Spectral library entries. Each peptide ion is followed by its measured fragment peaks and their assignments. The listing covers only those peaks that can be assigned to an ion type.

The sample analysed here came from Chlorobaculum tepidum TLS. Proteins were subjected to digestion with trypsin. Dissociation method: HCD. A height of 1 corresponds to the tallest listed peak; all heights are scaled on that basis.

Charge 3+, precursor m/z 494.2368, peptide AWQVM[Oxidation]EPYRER
230.129, 0.42 <a2>
258.124, 0.26 <b2>
360.693, 0.28 <y5^2>
375.168, 0.08 <int QVM[Oxidation]>
425.215, 0.05 <y6^2>
466.732, 0.13 <y7-64^2>
498.734, 0.07 <y7^2>
516.267, 0.44 <y8-64^2>
548.266, 0.34 <y8^2>
580.296, 1.00 <y9-64^2>
603.289, 0.11 <y9-18^2>
603.783, 0.25 <y9-17^2>
606.298, 0.05 <y4-17>
612.295, 0.48 <y9^2>
703.351, 0.23 <y5-17>
720.374, 0.05 <y5>
832.390, 0.06 <y6-17>
932.462, 0.06 <y7-64>
Chance of being right: 99%

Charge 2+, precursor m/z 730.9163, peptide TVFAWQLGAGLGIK
201.123, 1.00 <b2>
284.196, 0.36 <int LGI>
317.219, 0.22 <y3>
348.191, 0.45 <b3>
487.324, 0.32 <y5>
615.383, 0.99 <y7>
728.466, 0.97 <y8>
839.498, 0.56 <y9-17>
856.525, 0.52 <y9>
1042.604, 0.88 <y10>
1113.641, 0.63 <y11>
1260.707, 0.52 <y12>
Chance of being right: 99%

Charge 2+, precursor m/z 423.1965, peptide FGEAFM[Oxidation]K
205.097, 0.62 <b2>
230.150, 0.64 <y2-64>
258.108, 0.57 <int GEA>
294.148, 0.85 <y2>
334.140, 0.21 <b3>
377.180, 0.17 <a4>
377.218, 0.36 <y3-64>
405.178, 0.20 <b4>
441.217, 0.38 <y3>
448.255, 0.53 <y4-64>
512.254, 0.29 <y4>
577.298, 0.26 <y5-64>
634.319, 1.00 <y6-64>
641.295, 0.11 <y5>
698.317, 0.59 <y6>
Chance of being right: 99%